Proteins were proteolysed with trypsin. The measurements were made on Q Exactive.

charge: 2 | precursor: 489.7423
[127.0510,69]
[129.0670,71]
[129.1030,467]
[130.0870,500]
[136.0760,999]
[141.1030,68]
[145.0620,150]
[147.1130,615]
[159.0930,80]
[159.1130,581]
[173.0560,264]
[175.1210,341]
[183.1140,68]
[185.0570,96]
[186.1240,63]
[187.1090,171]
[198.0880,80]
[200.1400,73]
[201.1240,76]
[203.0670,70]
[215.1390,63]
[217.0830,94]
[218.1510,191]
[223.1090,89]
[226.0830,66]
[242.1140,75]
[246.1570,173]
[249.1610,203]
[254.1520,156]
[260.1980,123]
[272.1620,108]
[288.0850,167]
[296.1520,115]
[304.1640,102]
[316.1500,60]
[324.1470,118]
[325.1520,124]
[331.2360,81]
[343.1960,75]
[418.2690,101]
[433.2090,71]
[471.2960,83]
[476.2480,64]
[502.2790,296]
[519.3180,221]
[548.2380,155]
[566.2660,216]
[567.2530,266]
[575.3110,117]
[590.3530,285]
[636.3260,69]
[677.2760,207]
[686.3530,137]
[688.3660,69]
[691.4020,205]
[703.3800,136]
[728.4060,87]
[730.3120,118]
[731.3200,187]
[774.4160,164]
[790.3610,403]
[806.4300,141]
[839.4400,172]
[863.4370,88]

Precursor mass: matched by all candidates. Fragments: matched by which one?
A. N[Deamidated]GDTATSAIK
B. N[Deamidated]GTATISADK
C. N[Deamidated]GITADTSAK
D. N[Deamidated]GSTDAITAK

A.

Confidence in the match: 98%
Identified fragments: 129.1030 (y1-H2O) | 130.0870 (y1-NH3) | 145.0620 (a2) | 147.1130 (y1) | 173.0560 (b2) | 254.1520 (int(SAI-H2O)) | 260.1980 (y2) | 272.1620 (int(SAI)) | 288.0850 (b3) | 331.2360 (y3) | 418.2690 (y4) | 519.3180 (y5) | 590.3530 (y6) | 691.4020 (y7) | 806.4300 (y8)